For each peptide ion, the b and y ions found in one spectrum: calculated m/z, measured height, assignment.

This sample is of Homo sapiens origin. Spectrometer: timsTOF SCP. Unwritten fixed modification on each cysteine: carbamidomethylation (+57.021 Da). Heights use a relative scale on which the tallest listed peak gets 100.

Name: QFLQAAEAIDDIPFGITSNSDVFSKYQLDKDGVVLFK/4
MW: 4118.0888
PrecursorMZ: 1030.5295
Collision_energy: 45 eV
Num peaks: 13
276.13 99 b2
389.22 69 b3
506.33 57 y4
588.31 50 b5
659.35 82 b6
712.89 100 y12^2+
788.39 84 b7
859.43 48 b8
905.55 50 y8
972.51 68 b9
1145.09 67 y20^2+
1202.57 50 b11
1315.65 18 b12

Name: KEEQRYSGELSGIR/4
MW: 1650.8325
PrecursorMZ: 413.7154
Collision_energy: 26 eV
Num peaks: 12
258.14 39 b2
345.22 35 y3
432.26 100 y4
461.22 44 b7^2+
489.74 47 b8^2+
515.25 19 b4
545.34 17 y5
554.26 26 b9^2+
633.33 37 y11^2+
654.31 32 b11^2+
674.38 29 y6
834.41 26 b6

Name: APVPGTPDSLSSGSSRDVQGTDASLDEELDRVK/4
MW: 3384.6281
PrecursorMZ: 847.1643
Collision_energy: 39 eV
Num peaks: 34
268.17 86 b3
365.22 48 b4
380.22 61 y6^2+
402.28 100 y3
422.24 30 b5
444.74 26 y7^2+
502.26 37 y8^2+
517.31 35 y4
523.29 53 b6
558.80 38 y9^2+
602.31 11 y10^2+
630.39 37 y5
637.83 40 y11^2+
735.37 17 b8
759.44 35 y6
774.38 24 y14^2+
806.38 42 b17^2+
822.40 19 b9
855.92 32 b18^2+
887.94 27 y16^2+
888.48 13 y7
919.95 51 b19^2+
935.48 30 b10
948.46 35 b20^2+
1003.51 22 y8
1056.50 35 b22^2+
1092.01 22 b23^2+
1109.55 22 b12
1116.59 23 y9
1135.53 41 b24^2+
1139.05 29 y21^2+
1203.62 21 y10
1226.08 22 y23^2+
1274.66 24 y11

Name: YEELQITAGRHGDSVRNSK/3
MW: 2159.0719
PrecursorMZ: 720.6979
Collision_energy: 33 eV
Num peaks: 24
293.11 62 b2
345.70 46 y6^2+
422.16 68 b3
500.25 40 y9^2+
535.24 25 b4
578.30 22 y10^2+
606.81 50 y11^2+
642.33 40 y12^2+
649.83 22 b11^2+
663.30 34 b5
678.34 3 b12^2+
690.39 45 y6
692.86 100 y13^2+
749.40 38 y14^2+
776.38 41 b6
813.43 48 y15^2+
862.44 3 y8
869.97 39 y16^2+
934.49 25 y17^2+
948.47 15 b8
963.97 9 b17^2+
999.01 16 y18^2+
999.50 8 y9
1007.49 38 b18^2+

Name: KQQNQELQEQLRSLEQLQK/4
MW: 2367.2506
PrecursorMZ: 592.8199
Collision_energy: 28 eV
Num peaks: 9
378.69 100 b6^2+
385.22 67 b3
645.36 56 y5
750.41 72 y12^2+
756.36 46 b6
806.95 67 y13^2+
869.45 35 b7
1001.57 7 y8
1254.61 7 b10

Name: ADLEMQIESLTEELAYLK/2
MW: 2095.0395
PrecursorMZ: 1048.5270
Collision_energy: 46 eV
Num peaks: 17
260.20 33 y2
300.16 32 b3
423.26 49 y3
429.20 66 b4
494.30 64 y4
560.24 100 b5
607.38 30 y5
688.30 62 b6
736.42 23 y6
801.38 57 b7
865.47 21 y7
930.42 33 b8
966.51 73 y8
1017.46 23 b9
1079.60 33 y9
1166.63 30 y10
1295.67 43 y11

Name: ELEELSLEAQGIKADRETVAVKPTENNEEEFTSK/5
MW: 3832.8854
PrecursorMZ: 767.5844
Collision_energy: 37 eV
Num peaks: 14
306.16 51 y5^2+
335.19 71 y3
372.18 87 b3
482.26 33 y4
501.22 27 b4
611.30 77 y5
712.81 92 y12^2+
740.35 45 y6
826.39 60 y14^2+
861.91 100 y15^2+
869.39 44 y7
911.45 56 y16^2+
943.46 22 b8
983.43 35 y8

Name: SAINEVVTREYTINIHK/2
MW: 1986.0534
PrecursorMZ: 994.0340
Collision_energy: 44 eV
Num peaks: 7
284.17 77 y2
386.20 100 b4
397.26 38 y3
511.30 73 y4
713.38 52 b7
888.49 34 y7
1476.77 40 b13